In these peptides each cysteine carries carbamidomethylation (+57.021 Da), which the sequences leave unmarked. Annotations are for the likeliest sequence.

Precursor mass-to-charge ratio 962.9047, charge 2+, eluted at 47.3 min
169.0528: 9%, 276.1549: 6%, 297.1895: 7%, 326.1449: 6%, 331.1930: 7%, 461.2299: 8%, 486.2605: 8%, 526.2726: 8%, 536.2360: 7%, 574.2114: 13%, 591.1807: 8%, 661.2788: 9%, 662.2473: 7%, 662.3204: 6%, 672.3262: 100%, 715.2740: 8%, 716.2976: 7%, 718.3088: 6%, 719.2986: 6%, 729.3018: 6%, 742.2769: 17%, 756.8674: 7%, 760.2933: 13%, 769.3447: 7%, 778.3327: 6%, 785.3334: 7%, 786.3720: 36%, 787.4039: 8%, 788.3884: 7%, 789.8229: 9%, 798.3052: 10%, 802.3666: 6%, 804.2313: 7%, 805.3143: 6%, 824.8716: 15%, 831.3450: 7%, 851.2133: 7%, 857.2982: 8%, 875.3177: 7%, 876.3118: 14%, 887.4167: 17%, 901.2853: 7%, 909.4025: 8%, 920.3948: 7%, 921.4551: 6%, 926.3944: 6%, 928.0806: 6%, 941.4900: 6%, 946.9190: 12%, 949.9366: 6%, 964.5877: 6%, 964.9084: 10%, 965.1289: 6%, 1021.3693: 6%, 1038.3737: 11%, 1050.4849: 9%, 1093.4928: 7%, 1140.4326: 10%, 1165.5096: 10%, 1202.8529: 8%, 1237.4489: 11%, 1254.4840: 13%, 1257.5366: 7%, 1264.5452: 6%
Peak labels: 461.2299 = y5; 672.3262 = y7 +PN; 786.3720 = y8 +N; 887.4167 = y9 +T; 1050.4849 = y10 +Y; 1165.5096 = y11 +D; 574.2114 = b5; 760.2933 = b6 +W; 875.3177 = b7 +D; 1038.3737 = b8 +Y; 769.3447 = y8-NH3; 742.2769 = b6-H2O; 857.2982 = b7-H2O; 1021.3693 = b8-NH3; 326.1449 = int(NPN)
Assignment: NDQDTWDYTNPNLSGQG (90%)
Molecular formula: C80H113N23O33; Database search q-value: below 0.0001; Source protein: Heterogeneous nuclear ribonucleoprotein L (HNRNPL, P14866); Residues the ladder does not order: N1-T5, P11-N12, L13-G17

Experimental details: Material from Homo sapiens was analysed. Conditions of this sample: material: esophagogastric junction tissue. The digest was prepared with trypsin. Note that the instrument was autoflex.